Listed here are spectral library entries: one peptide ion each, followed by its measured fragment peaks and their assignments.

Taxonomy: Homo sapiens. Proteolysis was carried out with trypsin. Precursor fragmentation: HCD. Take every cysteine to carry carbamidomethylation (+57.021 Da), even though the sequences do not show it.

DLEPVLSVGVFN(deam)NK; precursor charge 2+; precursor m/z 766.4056
102.06=14.77[imm E] 110.07=10.02 120.08=44.63[imm F] 129.10=28.76[y1-H2O] 130.09=10.34[y1-NH3] 136.08=10.51 147.11=14.82[y1] 158.07=10.38
169.13=44.82[int. PV-CO] 183.15=50.15 187.14=50.73 197.13=50.24[int. PV] 199.11=8.12 199.18=16.17 201.12=100.00[a2] 205.10=9.24
210.01=7.47 211.14=29.81 229.12=88.09[b2] 245.13=9.12 261.16=44.97[y2] 276.14=9.47 284.20=8.44 298.18=10.55
310.21=9.23[int. PVL] 321.09=12.59 358.16=13.55[b3] 376.18=15.27[y3] 523.25=10.47[y4] 587.83=10.17[y11^2] 590.40=8.60 659.31=33.62
679.34=40.58[y6] 778.42=12.77[y7] 799.47=10.81 820.40=14.61 860.49=11.36 865.44=43.04[y8] 912.26=7.84 939.44=32.06
975.53=10.60 978.52=40.26[y9] 1093.13=8.87 1107.48=55.27 1108.47=30.08 1174.66=60.89[y11] 1175.65=33.42 1220.54=14.32
1252.20=10.30 1317.60=28.96
Assignment confidence: very likely

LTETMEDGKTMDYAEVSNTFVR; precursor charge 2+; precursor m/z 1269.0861
129.10=18.35 138.06=18.28 168.07=9.99 175.12=42.42[y1] 186.12=5.84[int. GK] 187.14=5.67[a2] 197.13=14.71[b2-H2O] 204.09=16.15
215.14=18.70[b2] 222.53=14.76 222.55=14.25 231.10=10.45[int. TE] 274.09=6.13 274.19=10.86[y2] 314.14=9.63[int. TET-H2O] 326.17=15.10[b3-H2O]
332.14=5.95[int. TET] 344.18=6.15[b3] 362.14=5.88[int. ETM] 376.12=5.39[int. MED] 421.26=15.90[y3] 427.22=19.03[b4-H2O] 445.23=30.63[b4] 463.18=4.73[int. TETM]
477.17=7.73[int. TMED] 500.27=11.22 522.30=10.33[y4] 540.25=5.22 558.26=15.87[b5-H2O] 576.27=13.89[b5] 636.35=11.09[y5] 687.30=11.29[b6-H2O]
705.31=10.39[b6] 723.38=61.27[y6] 802.33=6.14[b7-H2O] 820.34=20.34[b7] 822.45=38.60[y7] 859.42=14.55[y15^2] 916.93=4.70[y16^2] 951.49=32.50[y8]
981.44=10.41[y17^2] 1005.45=17.17[b9] 1022.53=39.97[y9] 1046.96=14.55[y18^2] 1088.49=6.11[b10-H2O] 1097.49=30.83[y19^2] 1106.50=16.83[b10] 1133.03=16.36
1162.51=11.38 1185.59=86.87[y10] 1213.05=4.72 1237.55=5.38[b11] 1260.08=26.56[prec-H2O^2] 1260.58=49.00[prec-NH3^2] 1300.62=42.53[y11] 1352.57=22.60[b12]
1431.66=42.76[y12] 1532.71=100.00[y13] 1660.80=13.00[y14] 1714.91=17.94 1717.82=44.13[y15] 1815.80=5.55 1832.85=27.75[y16] 1961.89=11.56[y17]
Assignment confidence: near certain

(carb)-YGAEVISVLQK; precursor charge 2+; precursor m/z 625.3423
87.10=3.35 91.91=8.51 101.07=10.42[imm Q] 102.06=11.04[imm E] 110.07=14.89 120.08=19.25 129.07=12.21[int. GA] 129.10=19.56[y1-H2O]
130.09=10.49[y1-NH3] 136.08=73.63[imm Y] 136.09=4.06 147.11=26.20[y1] 173.13=4.29[int. IS-CO] 179.08=71.48[a1] 185.17=2.63[int. VI-CO] 201.09=22.55[int. AE]
201.12=3.81[int. IS] 207.08=26.66[b1] 211.14=3.17 213.16=3.07[int. VI] 215.14=2.92 221.09=34.50 229.12=4.66[int. EV] 240.13=2.95
242.15=13.02[int. LQ] 257.16=10.79[y2-H2O] 258.11=25.15[int. GAE] 258.14=17.25[y2-NH3] 264.10=100.00[b2] 275.17=17.91[y2] 282.18=8.20[int. VIS-H2O] 292.13=13.57
300.19=9.66[int. VIS] 303.15=2.99 307.14=9.30[a3] 318.11=3.40 335.13=43.58[b3] 357.18=10.52[int. GAEV] 381.25=4.12 388.26=38.31[y3]
393.17=2.57 417.86=2.58 421.17=16.09 464.18=43.24[b4] 487.33=18.65[y4] 510.29=8.21 520.24=3.19 525.26=4.56
555.30=2.85 563.24=17.24[b5] 574.36=59.03[y5] 576.26=3.79 583.29=2.64 687.44=93.95[y6] 769.44=3.93 786.51=62.60[y7]
787.38=3.99 846.43=3.55 852.72=2.98 897.53=3.76 899.52=3.58 915.55=50.34[y8] 986.58=11.08[y9] 1043.61=40.06[y10]
Assignment confidence: near certain